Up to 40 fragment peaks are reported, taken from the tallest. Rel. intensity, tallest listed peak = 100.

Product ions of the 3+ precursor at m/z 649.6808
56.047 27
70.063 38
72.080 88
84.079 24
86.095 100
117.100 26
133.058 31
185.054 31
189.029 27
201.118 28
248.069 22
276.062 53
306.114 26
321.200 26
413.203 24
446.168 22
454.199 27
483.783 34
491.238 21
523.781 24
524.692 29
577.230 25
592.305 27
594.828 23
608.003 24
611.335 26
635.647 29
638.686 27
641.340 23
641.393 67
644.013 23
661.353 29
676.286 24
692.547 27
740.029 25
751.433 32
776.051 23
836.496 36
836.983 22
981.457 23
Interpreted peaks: nothing assigned
What it could be: none found
Precursor neutral mass: 1946.021 Da

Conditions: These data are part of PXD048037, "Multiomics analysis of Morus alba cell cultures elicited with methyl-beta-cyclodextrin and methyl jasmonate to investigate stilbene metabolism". Source organism: Morus alba. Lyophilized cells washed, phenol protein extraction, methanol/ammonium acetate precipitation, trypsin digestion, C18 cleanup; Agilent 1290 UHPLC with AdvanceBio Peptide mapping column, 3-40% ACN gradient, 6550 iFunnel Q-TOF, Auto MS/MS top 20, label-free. Sample conditions: material: suspension culture cells; extract: total protein, phenol extraction, tryptic digest; time: 24 h. Enzymatic digestion was performed using trypsin. Data were collected with CID fragmentation on 6550 iFunnel Q-TOF LC/MS.